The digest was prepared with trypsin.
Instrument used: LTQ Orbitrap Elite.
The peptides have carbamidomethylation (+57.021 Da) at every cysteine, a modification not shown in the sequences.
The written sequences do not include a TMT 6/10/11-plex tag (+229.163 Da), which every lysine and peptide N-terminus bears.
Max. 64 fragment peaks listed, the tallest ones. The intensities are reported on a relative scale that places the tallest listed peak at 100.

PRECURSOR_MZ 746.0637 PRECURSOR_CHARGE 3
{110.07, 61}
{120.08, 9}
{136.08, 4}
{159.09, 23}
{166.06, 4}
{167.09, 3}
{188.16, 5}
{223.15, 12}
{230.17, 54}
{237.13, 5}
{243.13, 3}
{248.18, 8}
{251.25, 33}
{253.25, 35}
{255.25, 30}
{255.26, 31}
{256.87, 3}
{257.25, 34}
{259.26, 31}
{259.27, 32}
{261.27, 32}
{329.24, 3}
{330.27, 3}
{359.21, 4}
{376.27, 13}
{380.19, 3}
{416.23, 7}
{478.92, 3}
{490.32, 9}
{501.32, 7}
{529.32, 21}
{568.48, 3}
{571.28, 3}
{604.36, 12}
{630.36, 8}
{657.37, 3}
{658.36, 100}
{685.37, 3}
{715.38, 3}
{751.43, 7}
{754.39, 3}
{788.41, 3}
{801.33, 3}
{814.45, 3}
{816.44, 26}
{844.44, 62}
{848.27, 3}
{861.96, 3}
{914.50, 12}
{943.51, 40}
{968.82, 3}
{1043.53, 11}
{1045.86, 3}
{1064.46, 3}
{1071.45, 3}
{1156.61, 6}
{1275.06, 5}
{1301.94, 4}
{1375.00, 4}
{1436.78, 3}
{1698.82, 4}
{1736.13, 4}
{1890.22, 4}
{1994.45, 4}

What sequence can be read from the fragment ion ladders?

Converting the precursor at m/z 746.0637 (3+) to neutral mass gives 2235.169 Da.

y series, read from the C-terminus, starting from water plus a proton (19.018):
y1 376.27: +357.25 = K(+229.16)
y2 490.32: +114.05 = N
y3 604.36: +114.04 = N
y4 751.43: +147.07 = F
y5 914.50: +163.07 = Y
y6 1043.53: +129.03 = E
y7 1156.61: +113.08 = L/I
Subtracting the last y ion from MH+: 1079.57 = residues not identified by this step

b series, reading in from the N-terminus, initial value a proton (1.007):
b1 359.21: +358.20 = E with the terminal +229.16
b2 416.23: +57.02 = G
b3 529.32: +113.09 = L/I
b4 658.36: +129.04 = E
b5 844.44: +186.08 = W
b6 943.51: +99.07 = V

From b 943.51, y 1156.61 and the neutral mass: 137.06 = H

Match: EGIEWVHIEYFNNK, calculated mass 2235.173 Da. The mass differences alone cannot distinguish L from I.

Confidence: 0.99
Fragment assignments: 110.07 = imm. H; 120.08 = imm. F; 136.08 = imm. Y; 159.09 = imm. W; 230.17 = intact tag; 237.13 = VH internal; 243.13 = IE internal; 359.21 = b1; 376.27 = y1; 380.19 = HIE internal; 416.23 = b2; 490.32 = y2; 501.32 = a3; 529.32 = b3; 604.36 = y3; 630.36 = a4; 658.36 = b4; 751.43 = y4; 816.44 = a5; 844.44 = b5; 914.50 = y5; 943.51 = b6; 1043.53 = y6; 1156.61 = y7